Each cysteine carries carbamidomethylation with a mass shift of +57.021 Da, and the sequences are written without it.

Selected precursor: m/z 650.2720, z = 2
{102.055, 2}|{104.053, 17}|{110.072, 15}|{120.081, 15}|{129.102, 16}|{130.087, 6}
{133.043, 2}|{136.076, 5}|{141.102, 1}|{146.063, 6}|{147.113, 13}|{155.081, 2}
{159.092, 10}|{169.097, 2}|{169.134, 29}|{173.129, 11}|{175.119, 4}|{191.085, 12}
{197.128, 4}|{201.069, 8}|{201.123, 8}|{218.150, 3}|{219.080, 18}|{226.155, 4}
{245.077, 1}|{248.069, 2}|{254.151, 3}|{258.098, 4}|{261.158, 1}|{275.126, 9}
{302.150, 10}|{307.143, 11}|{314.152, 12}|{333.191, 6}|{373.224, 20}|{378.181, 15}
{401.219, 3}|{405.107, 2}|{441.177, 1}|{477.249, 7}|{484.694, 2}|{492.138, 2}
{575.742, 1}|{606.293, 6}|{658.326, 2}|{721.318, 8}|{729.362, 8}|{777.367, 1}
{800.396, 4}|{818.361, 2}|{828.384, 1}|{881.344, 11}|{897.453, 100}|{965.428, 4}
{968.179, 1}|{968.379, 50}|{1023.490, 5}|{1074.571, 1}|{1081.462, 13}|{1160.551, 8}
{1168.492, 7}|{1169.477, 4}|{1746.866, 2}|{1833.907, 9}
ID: MSISCDEVACK
Confidence: high, 99%
Modifications: only the fixed ones; Elemental formula: C50H86N14O20S3; Monoisotopic mass: 1298.5305 Da; Explained intensity: 42%; Backbone bonds with an ion: 10 of 10; Taxon: Nematostella vectensis; Observed mass: 1298.529 Da
Fragment ions:
{102.055, 2} [E immonium]|{104.053, 17} [M immonium]|{110.072, 15} [none]|{120.081, 15} [none]|{129.102, 16} [y1-H2O]|{130.087, 6} [y1-NH3]
{133.043, 2} [C(cam) immonium]|{136.076, 5} [none]|{141.102, 1} [none]|{146.063, 6} [none]|{147.113, 13} [y1]|{155.081, 2} [none]
{159.092, 10} [none]|{169.097, 2} [none]|{169.134, 29} [none]|{173.129, 11} [none]|{175.119, 4} [none]|{191.085, 12} [a2]
{197.128, 4} [none]|{201.069, 8} [b2-H2O]|{201.123, 8} [none]|{218.150, 3} [none]|{219.080, 18} [b2]|{226.155, 4} [none]
{245.077, 1} [none]|{248.069, 2} [none]|{254.151, 3} [none]|{258.098, 4} [none]|{261.158, 1} [none]|{275.126, 9} [none]
{302.150, 10} [none]|{307.143, 11} [y2]|{314.152, 12} [b3-H2O]|{333.191, 6} [none]|{373.224, 20} [none]|{378.181, 15} [y3]
{401.219, 3} [none]|{405.107, 2} [internal CDE]|{441.177, 1} [y7++]|{477.249, 7} [y4]|{484.694, 2} [y8++]|{492.138, 2} [internal SCDE]
{575.742, 1} [y10-H2O++]|{606.293, 6} [y5]|{658.326, 2} [none]|{721.318, 8} [y6]|{729.362, 8} [none]|{777.367, 1} [none]
{800.396, 4} [none]|{818.361, 2} [none]|{828.384, 1} [none]|{881.344, 11} [y7]|{897.453, 100} [none]|{965.428, 4} [none]
{968.179, 1} [none]|{968.379, 50} [y8]|{1023.490, 5} [none]|{1074.571, 1} [none]|{1081.462, 13} [y9]|{1160.551, 8} [none]
{1168.492, 7} [y10]|{1169.477, 4} [none]|{1746.866, 2} [none]|{1833.907, 9} [none]

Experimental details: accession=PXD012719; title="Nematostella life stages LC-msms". Species of origin: Nematostella vectensis. Digestion: trypsin. The experiment used Q Exactive as its mass spectrometer. Fragment m/z values are singly charged equivalents where a charge could be assigned, and as recorded otherwise.